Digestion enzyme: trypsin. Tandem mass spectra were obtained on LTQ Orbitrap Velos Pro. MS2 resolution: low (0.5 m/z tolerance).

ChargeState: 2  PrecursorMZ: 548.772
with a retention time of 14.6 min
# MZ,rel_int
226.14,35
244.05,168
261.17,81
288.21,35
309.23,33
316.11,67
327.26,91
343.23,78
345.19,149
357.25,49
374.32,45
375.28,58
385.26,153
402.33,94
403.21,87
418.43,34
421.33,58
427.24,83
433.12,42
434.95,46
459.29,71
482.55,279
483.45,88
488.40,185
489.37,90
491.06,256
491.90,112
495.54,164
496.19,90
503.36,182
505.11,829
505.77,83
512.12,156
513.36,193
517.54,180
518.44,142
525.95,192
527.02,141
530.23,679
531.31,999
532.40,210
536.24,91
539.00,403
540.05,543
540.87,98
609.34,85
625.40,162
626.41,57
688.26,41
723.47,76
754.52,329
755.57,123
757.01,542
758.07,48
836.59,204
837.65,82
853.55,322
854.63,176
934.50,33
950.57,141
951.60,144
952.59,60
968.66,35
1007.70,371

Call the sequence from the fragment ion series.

Given a precursor m/z of 548.772 and a charge of 2+, the neutral mass equals 1095.529 Da.

y series | from C-terminus | start H2O + H+ (19.018):
y2 261.17: +242.15 = tentatively E + L/I, or K/Q + N, order unknown
y3 374.32: +113.15 = L/I
y4 488.40: +114.08 = N
y5 625.40: +137.00 = H
y6 754.52: +129.12 = E
y7 853.55: +99.03 = V
From the last y ion up to MH+: 242.99 = tentatively D + K/Q, or E + N, or G + W, or R + S, order unknown

b fragments, read from the N-terminus, starting with one proton (1.007):
b2 244.05: +243.04 = tentatively D + K/Q, or E + N, or G + W, or R + S, order unknown
b3 343.23: +99.18 = V
b5 609.34: +266.11 = tentatively E + H, order unknown
b6 723.47: +114.13 = N
b8 950.57: +227.10 = tentatively A + R, or K/Q + V, or L/I + N, order unknown
Delta (MH+ - H2O - last b): 127.96 = K/Q

b 950.57 plus y 261.17 differs from the neutral mass plus two protons by 114.20 = N

That gives [243.04]VEHNLN(K/Q); these steps do not settle the rest. Leu and Ile weigh the same, so both are written L.

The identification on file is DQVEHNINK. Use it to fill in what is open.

- DQ: calculated 243.086, observed 243.04
Total: 1095.531 Da calculated, 1095.529 Da from the precursor.

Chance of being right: 0.99
Annotated peaks: 226.14: b2-H2O; 244.05: b2; 261.17: y2; 343.23: b3; 357.25: y3-NH3; 374.32: y3; 418.43: y7-H2O(2+); 427.24: y7(2+); 488.40: y4; 540.05: precursor-H2O(2+); 609.34: b5; 625.40: y5; 626.41: y5 M+1; 723.47: b6; 754.52: y6; 755.57: y6 M+1; 836.59: b7 or y7-NH3; 853.55: y7; 854.63: y7 M+1; 950.57: b8